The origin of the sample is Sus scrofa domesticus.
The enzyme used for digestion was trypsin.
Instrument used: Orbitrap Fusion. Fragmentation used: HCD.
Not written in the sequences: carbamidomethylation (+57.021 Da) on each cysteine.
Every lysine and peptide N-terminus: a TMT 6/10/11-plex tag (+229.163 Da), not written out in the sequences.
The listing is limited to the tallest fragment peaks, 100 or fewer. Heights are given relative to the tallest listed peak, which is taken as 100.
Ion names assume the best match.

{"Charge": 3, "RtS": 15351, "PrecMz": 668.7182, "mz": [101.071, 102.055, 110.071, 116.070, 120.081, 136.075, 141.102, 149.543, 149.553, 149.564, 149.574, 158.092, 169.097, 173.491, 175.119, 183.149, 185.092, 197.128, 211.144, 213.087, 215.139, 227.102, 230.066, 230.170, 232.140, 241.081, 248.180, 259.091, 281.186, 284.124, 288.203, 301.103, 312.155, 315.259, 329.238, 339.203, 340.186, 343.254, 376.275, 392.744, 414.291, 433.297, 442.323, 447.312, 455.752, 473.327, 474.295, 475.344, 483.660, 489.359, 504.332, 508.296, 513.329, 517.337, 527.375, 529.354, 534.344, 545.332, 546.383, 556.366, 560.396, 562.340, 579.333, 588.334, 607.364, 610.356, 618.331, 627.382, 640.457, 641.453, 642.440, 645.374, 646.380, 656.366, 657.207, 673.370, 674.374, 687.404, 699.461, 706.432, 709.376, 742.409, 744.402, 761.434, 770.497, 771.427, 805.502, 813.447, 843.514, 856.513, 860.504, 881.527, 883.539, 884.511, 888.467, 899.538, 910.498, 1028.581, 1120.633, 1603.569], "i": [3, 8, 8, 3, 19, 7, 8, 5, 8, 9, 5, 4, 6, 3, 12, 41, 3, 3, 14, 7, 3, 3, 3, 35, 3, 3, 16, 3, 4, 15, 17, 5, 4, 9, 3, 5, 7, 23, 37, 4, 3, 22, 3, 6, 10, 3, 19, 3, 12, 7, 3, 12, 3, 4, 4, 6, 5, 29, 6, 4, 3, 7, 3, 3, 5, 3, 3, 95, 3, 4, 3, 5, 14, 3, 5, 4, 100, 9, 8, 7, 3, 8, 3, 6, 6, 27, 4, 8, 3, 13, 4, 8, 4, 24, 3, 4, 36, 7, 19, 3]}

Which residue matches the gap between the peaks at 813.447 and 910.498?
Gap 97.051: proline (P), residue mass 97.053.

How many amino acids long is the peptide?
Residue count: 16.

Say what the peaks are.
[(175.119, "y1+"), (288.203, "y2+"), (627.382, "y5+"), (742.409, "y6+"), (813.447, "y7+"), (910.498, "y8+"), (455.752, "y8++"), (1120.633, "y10+"), (343.254, "b1+"), (474.295, "b2+"), (545.332, "b3+"), (674.374, "b4+"), (771.427, "b5+"), (884.511, "b6+"), (158.092, "y1-NH3+"), (610.356, "y5-NH3+"), (656.366, "b4-H2O+"), (315.259, "a1+"), (517.337, "a3+"), (646.380, "a4+"), (856.513, "a6+"), (141.102, "internal-PA-CO"), (169.097, "internal-PA"), (183.149, "internal-PI-CO"), (185.092, "internal-DP-CO"), (211.144, "internal-PI"), (213.087, "internal-DP"), (227.102, "internal-EP"), (284.124, "internal-PAD"), (340.186, "internal-EPI"), (102.055, "E immonium"), (230.170, "whole tag")]

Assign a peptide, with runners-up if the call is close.
1. IMAEPIPLPADPLELR (confident)